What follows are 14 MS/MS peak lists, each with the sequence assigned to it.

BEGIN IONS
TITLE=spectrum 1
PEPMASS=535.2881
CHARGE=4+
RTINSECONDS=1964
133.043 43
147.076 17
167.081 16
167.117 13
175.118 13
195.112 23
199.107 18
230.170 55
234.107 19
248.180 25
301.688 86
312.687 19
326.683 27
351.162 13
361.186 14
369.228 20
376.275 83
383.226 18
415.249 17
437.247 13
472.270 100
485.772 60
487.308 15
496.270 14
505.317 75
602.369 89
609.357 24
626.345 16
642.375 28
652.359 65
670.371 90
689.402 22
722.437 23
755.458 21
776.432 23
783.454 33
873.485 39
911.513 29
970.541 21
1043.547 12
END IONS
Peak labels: y1 +K[TMT6plex] = 376.28, y2 +E = 505.32, y3 +P = 602.37, y3(2+) = 301.69, y4 +S = 689.40, y5 +S = 776.43, y6 +P = 873.49, y6(2+) = 437.25, y7 +P = 970.54, y7(2+) = 485.77, b3 +[TMT6plex]-AGG = 415.25, b4 +G = 472.27, b6 +PT = 670.37, b7 +L = 783.45, b8 +Q = 911.51, y2-18 = 487.31, b6-18 = 652.36, a6 = 642.38, a7 = 755.46, int(PP-28) = 167.12, int(PP) = 195.11, int(PT) = 199.11, imm. C(cam) = 133.04, intact tag = 230.17
Assignment: [TMT6plex]-AGGGPTLQC[Carbamidomethyl]PPPSSPEK[TMT6plex]
Probability correct: 99%
Runners-up: none close
Modified residues: a TMT 6/10/11-plex tag on the N-terminus, carbamidomethylation on C9 and a TMT 6/10/11-plex tag on K17

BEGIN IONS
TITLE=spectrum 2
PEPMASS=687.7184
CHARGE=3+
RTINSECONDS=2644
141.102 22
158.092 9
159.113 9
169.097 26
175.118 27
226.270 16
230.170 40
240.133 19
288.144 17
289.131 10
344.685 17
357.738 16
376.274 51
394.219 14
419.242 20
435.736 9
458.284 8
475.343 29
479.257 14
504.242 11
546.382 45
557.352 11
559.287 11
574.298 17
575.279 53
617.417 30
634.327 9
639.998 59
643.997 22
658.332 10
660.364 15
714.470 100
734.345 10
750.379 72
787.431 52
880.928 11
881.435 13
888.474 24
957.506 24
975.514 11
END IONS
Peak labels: y1 +K[TMT6plex] = 376.27, y2 +V = 475.34, y3 +A = 546.38, y4 +A = 617.42, y5 +P = 714.47, y5(2+) = 357.74, b2 +[TMT6plex]-C[Carbamidomethyl]N = 504.24, b3 +A = 575.28, b5 +LV = 787.43, b6 +T = 888.47, b7 +S = 975.51, b7-18 = 957.51, int(AP-28) = 141.10, int(AP) = 169.10, int(APA) = 240.13, intact tag = 230.17
Assignment: [TMT6plex]-C[Carbamidomethyl]NALVTSVDSAPAAVK[TMT6plex]
Probability correct: 99%
Runners-up: none close
Modified residues: a TMT 6/10/11-plex tag on the N-terminus, carbamidomethylation on C1 and a TMT 6/10/11-plex tag on K16

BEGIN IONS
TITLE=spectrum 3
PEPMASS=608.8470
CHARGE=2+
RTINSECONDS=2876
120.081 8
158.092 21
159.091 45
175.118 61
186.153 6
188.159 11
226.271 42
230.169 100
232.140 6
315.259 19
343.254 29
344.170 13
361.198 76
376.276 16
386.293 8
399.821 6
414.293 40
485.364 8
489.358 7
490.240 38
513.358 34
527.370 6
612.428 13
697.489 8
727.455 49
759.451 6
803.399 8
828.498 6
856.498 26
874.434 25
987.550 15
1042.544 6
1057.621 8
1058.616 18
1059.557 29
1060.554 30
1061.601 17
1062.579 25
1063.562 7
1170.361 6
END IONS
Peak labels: y1 +R = 175.12, y2 +W = 361.20, y3 +E = 490.24, y6 +VVD = 803.40, y7 +A = 874.43, b1 +[TMT6plex]-L = 343.25, b2 +A = 414.29, b3 +V = 513.36, b4 +V = 612.43, b5 +D = 727.46, b6 +E = 856.50, y1-17 = 158.09, y2-17 = 344.17, a1 = 315.26, a2 = 386.29, a3 = 485.36, a6 = 828.50, imm. W = 159.09, intact tag = 230.17
Assignment: [TMT6plex]-LAVVDEWR
Probability correct: 99%
Runners-up: none close
Modified residues: a TMT 6/10/11-plex tag on the N-terminus

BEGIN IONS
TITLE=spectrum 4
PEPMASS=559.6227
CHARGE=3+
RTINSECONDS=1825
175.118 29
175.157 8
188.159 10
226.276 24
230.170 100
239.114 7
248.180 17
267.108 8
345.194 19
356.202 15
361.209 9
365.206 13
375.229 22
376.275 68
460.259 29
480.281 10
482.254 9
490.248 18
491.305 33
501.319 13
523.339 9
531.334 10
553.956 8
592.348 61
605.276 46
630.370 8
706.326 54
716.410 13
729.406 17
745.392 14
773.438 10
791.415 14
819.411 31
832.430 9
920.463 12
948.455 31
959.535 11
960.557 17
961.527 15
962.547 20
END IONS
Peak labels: y1 +K[TMT6plex] = 376.28, y2 +D = 491.31, y3 +T = 592.35, y4 +H = 729.41, y4(2+) = 365.21, b1 +[TMT6plex]-M = 361.21, b2 +E = 490.25, b3 +D = 605.28, b4 +T = 706.33, b5 +L = 819.41, b6 +E = 948.46, y4-18(2+) = 356.20, a5 = 791.42, a6 = 920.46, int(HT) = 239.11, int(EH) = 267.11, intact tag = 230.17
Assignment: [TMT6plex]-MEDTLEHTDK[TMT6plex]
Probability correct: 99%
Runners-up: none close
Modified residues: a TMT 6/10/11-plex tag on the N-terminus and a TMT 6/10/11-plex tag on K10

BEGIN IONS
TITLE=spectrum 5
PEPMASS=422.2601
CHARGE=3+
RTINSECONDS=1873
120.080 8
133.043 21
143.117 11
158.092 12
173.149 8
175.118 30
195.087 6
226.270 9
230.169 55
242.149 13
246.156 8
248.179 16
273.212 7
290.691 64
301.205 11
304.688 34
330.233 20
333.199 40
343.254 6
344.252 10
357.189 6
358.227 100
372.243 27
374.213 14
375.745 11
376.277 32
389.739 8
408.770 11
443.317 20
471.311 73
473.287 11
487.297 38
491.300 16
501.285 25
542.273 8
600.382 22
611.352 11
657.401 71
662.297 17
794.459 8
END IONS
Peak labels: y1 +R = 175.12, y2 +A = 246.16, y3 +Q = 374.21, y4 +L = 487.30, y5 +L = 600.38, y6 +G = 657.40, y7 +H = 794.46, b1 +[TMT6plex]-Q = 358.23, b2 +L = 471.31, b3(2+) +H = 304.69, b4(2+) +G = 333.20, b5(2+) +L = 389.74, y1-17 = 158.09, y3-17 = 357.19, a1 = 330.23, a2 = 443.32, int(HG) = 195.09, int(LQ) = 242.15, intact tag = 230.17
Assignment: [TMT6plex]-QLHGLLQAR
Probability correct: 99%
Runners-up: none close
Modified residues: a TMT 6/10/11-plex tag on the N-terminus

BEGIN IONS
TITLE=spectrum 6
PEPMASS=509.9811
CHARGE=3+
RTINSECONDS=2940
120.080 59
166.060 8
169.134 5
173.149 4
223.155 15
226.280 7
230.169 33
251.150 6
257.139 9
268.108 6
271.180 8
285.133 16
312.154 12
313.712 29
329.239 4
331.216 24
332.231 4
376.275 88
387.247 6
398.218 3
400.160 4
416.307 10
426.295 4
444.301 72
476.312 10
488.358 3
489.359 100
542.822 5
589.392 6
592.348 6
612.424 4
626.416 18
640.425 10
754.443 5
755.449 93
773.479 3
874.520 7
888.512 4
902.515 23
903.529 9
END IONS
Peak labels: y1 +K[TMT6plex] = 376.28, y2 +I = 489.36, y3 +H = 626.42, y3(2+) = 313.71, y4 +F = 773.48, y4(2+) = 387.25, y5 +D = 888.51, y7(2+) +PV = 542.82, b1 +[TMT6plex]-T = 331.22, b2 +L = 444.30, b4 +PV = 640.43, b5 +D = 755.45, b6 +F = 902.52, b2-18 = 426.30, a2 = 416.31, a4 = 612.42, a6 = 874.52, int(HI-28) = 223.16, int(HI) = 251.15, int(FH-28) = 257.14, int(FH) = 285.13, int(PVD) = 312.15, int(FHI) = 398.22, int(DFH) = 400.16, imm. F = 120.08, intact tag = 230.17
Assignment: [TMT6plex]-TLPVDFHIK[TMT6plex]
Probability correct: 99%
Runners-up: none close
Modified residues: a TMT 6/10/11-plex tag on the N-terminus and a TMT 6/10/11-plex tag on K9

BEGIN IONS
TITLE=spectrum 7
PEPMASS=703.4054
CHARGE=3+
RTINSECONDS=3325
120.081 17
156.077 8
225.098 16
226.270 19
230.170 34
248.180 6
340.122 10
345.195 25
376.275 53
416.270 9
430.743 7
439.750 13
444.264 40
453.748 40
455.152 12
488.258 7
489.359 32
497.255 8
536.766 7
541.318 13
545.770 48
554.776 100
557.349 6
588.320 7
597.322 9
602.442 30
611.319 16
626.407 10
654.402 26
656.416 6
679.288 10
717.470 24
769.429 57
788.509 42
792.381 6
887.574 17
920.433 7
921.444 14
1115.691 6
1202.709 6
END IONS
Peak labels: y1 +K[TMT6plex] = 376.28, y2 +L = 489.36, y3 +L = 602.44, y4 +D = 717.47, y5 +A = 788.51, y6 +V = 887.57, y8 +DL = 1115.69, y9 +S = 1202.71, b1 +[TMT6plex]-D = 345.20, b2 +V = 444.26, b3 +P = 541.32, b4 +I = 654.40, b5 +D = 769.43, b6(2+) +H = 453.75, b8(2+) +SD = 554.78, b9(2+) +L = 611.32, b7-18(2+) = 488.26, b8-18(2+) = 545.77, a2 = 416.27, a4 = 626.41, int(HS) = 225.10, int(DHS) = 340.12, int(DHSD) = 455.15, intact tag = 230.17
Assignment: [TMT6plex]-DVPIDHSDLVADLLK[TMT6plex]
Probability correct: 99%
Runners-up: none close
Modified residues: a TMT 6/10/11-plex tag on the N-terminus and a TMT 6/10/11-plex tag on K15

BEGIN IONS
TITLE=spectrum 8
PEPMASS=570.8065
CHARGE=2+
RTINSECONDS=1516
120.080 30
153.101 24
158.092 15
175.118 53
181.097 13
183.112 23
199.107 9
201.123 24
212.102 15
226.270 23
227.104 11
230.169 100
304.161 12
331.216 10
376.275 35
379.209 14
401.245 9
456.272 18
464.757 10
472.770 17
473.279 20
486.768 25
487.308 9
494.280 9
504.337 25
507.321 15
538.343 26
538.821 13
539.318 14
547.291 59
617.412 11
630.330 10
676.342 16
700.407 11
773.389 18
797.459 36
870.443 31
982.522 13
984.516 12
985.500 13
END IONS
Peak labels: y1 +R = 175.12, y2 +E = 304.16, b1 +[TMT6plex]-T = 331.22, b2 +Y = 494.28, y1-17 = 158.09, intact tag = 230.17
Assignment: [TMT6plex]-TYITEER
Probability correct: 90%
Runners-up: none close
Modified residues: a TMT 6/10/11-plex tag on the N-terminus

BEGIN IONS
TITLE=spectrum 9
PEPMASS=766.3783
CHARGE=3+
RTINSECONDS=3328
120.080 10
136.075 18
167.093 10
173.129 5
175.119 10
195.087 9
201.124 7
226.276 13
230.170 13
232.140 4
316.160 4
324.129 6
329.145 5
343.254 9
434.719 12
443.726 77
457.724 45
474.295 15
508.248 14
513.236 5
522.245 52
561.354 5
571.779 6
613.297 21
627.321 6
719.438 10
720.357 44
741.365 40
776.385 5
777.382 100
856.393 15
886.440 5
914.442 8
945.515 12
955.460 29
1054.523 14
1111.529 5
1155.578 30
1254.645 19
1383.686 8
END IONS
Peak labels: y1 +R = 175.12, y2 +G = 232.14, y5 +FFT = 627.32, y6 +N = 741.37, y7 +D = 856.39, y8 +V = 955.46, y9 +V = 1054.52, y10 +T = 1155.58, y11 +V = 1254.65, y12 +E = 1383.69, b1 +[TMT6plex]-L = 343.25, b2 +M = 474.30, b4 +MD = 720.36, b5 +G = 777.38, b6 +H = 914.44, b6(2+) = 457.72, b7(2+) +E = 522.25, b8(2+) +V = 571.78, y3-17 = 316.16, b7-18(2+) = 513.24, b9-18(2+) = 613.30, a6 = 886.44, int(GH-28) = 167.09, int(VT-28) = 173.13, int(GH) = 195.09, int(VT) = 201.12, int(GHE) = 324.13, int(VDN) = 329.15, imm. F = 120.08, intact tag = 230.17
Assignment: [TMT6plex]-LMMDGHEVTVVDNFFTGR
Probability correct: 99%
Runners-up: none close
Modified residues: a TMT 6/10/11-plex tag on the N-terminus

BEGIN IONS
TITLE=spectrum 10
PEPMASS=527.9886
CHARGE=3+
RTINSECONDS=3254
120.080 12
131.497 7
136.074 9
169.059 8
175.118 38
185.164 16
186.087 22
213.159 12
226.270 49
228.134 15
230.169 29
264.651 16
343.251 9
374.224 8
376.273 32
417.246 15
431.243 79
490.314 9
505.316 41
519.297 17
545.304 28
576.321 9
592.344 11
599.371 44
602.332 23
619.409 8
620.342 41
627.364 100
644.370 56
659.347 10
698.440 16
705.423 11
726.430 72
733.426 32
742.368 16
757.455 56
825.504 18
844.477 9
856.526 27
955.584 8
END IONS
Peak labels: y1 +R = 175.12, y3 +LE = 417.25, y4 +Q = 545.30, y5 +V = 644.37, y6 +L = 757.46, y7 +V = 856.53, y8 +V = 955.58, b2 +[TMT6plex]-SG = 374.22, b3 +G = 431.24, b5 +PV = 627.36, b6 +V = 726.43, b7 +V = 825.50, a5 = 599.37, a6 = 698.44, int(VL-28) = 185.16, int(VL) = 213.16, int(VQ) = 228.13, intact tag = 230.17
Assignment: [TMT6plex]-SGGPVVVLVQLER
Probability correct: 99%
Runners-up: none close
Modified residues: a TMT 6/10/11-plex tag on the N-terminus

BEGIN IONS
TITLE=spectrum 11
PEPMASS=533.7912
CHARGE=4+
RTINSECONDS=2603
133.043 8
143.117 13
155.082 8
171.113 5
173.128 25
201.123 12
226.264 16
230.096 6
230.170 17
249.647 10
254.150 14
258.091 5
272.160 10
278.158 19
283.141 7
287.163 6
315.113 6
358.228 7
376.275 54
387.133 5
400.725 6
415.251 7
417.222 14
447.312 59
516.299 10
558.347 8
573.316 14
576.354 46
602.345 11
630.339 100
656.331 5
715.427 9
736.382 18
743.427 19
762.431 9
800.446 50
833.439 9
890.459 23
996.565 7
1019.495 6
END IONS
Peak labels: y1 +K[TMT6plex] = 376.28, y2 +A = 447.31, y3 +E = 576.35, y4 +C[Carbamidomethyl] = 736.38, y5 +P = 833.44, y5(2+) = 417.22, y6 +G = 890.46, y7 +E = 1019.50, b2 +[TMT6plex]-GA = 358.23, b3 +G = 415.25, b4 +T = 516.30, b5 +G = 573.32, b6 +G = 630.34, b7 +L = 743.43, b8 +G = 800.45, y3-18 = 558.35, b10-18 = 996.57, a6 = 602.35, a7 = 715.43, int(GL-28) = 143.12, int(GP) = 155.08, int(GL) = 171.11, int(TV-28) = 173.13, int(TV) = 201.12, int(PC[Carbamidomethyl]-28) = 230.10, int(GLT-18) = 254.15, int(PC[Carbamidomethyl]) = 258.09, int(GLT) = 272.16, int(GPC[Carbamidomethyl]) = 315.11, int(PC[Carbamidomethyl]E) = 387.13, imm. C(cam) = 133.04, intact tag = 230.17
Assignment: [TMT6plex]-GAGTGGLGLTVEGPC[Carbamidomethyl]EAK[TMT6plex]
Probability correct: 99%
Runners-up: none close
Modified residues: a TMT 6/10/11-plex tag on the N-terminus, carbamidomethylation on C15 and a TMT 6/10/11-plex tag on K18

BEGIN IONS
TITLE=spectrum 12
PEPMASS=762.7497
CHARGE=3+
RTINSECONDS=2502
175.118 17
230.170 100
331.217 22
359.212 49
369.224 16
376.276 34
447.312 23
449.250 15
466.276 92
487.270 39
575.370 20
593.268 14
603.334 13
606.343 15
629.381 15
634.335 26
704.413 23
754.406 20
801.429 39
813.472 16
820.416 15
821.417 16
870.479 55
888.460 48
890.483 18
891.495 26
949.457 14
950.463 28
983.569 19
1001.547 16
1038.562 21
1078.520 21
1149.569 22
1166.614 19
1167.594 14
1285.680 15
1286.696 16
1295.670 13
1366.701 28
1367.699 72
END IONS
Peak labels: y1 +R = 175.12, y3 +PP = 369.22, y4 +P = 466.28, y5 +H = 603.33, y7 +PI = 813.47, y9 +LG = 983.57, b4 = 629.38, b6 +GD = 801.43, b7 +S = 888.46, b8 +I = 1001.55, y4-17 = 449.25, intact tag = 230.17
Assignment: [TMT6plex]-LASQGDSISSQLGPIHPPPR
Probability correct: 99%
Runners-up: none close
Modified residues: a TMT 6/10/11-plex tag on the N-terminus

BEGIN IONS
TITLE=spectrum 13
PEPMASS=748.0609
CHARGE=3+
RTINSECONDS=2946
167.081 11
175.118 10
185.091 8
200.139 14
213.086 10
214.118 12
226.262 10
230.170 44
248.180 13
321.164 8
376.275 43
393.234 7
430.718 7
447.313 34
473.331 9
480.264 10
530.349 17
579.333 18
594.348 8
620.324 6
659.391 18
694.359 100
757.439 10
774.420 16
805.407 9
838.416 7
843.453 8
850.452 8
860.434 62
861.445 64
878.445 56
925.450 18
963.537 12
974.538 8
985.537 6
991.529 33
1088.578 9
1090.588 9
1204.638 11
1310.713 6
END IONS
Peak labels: y1 +K[TMT6plex] = 376.28, y2 +A = 447.31, y3 +M[Oxidation] = 594.35, y5 +DE = 838.42, y6 +S = 925.45, b1 +[TMT6plex]-Y = 393.23, b2 +S = 480.26, b3 +V = 579.33, b4 +D = 694.36, b6 +PS = 878.45, b7 +I = 991.53, b8 +V = 1090.59, b9 +N = 1204.64, y3-64 = 530.35, y4-64 = 659.39, y5-64 = 774.42, y6-64 = 861.45, y7-64 = 974.54, y8-64 = 1088.58, b6-18 = 860.43, a6 = 850.45, a7 = 963.54, int(PS-18) = 167.08, int(PS) = 185.09, int(DP) = 213.09, int(VN) = 214.12, intact tag = 230.17
Assignment: [TMT6plex]-YSVDPSIVNISDEM[Oxidation]AK[TMT6plex]
Probability correct: 99%
Runners-up: none close
Modified residues: a TMT 6/10/11-plex tag on the N-terminus, oxidation on M14 and a TMT 6/10/11-plex tag on K16

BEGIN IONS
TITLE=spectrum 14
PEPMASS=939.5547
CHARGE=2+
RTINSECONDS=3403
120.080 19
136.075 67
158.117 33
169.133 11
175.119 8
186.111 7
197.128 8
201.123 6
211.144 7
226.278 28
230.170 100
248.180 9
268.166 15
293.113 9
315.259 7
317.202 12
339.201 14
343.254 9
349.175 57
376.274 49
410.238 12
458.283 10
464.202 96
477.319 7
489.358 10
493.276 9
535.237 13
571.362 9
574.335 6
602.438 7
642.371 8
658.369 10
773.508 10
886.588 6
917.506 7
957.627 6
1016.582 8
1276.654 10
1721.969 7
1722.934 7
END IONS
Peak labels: y1 +K[TMT6plex] = 376.27, y2 +L = 489.36, y3 +I = 602.44, b1 +[TMT6plex]-S = 317.20, b4 +LSG = 574.34, b7 +LTE = 917.51, b8 +V = 1016.58, b10 +ME = 1276.65, intact tag = 230.17
Assignment: [TMT6plex]-SLSGLTEVMEILK[TMT6plex]
Probability correct: 90%
Runners-up: none close
Modified residues: a TMT 6/10/11-plex tag on the N-terminus and a TMT 6/10/11-plex tag on K13

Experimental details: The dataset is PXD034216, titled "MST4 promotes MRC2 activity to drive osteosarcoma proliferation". The sample comes from Homo sapiens. Sample conditions: strain: SaOS-2; material: osteosarcoma cells; tmt mix: MST4 overexpression and empty vector control, three replicates each. The digest was prepared with trypsin. Mass spectrometer Orbitrap Fusion, fragmentation HCD.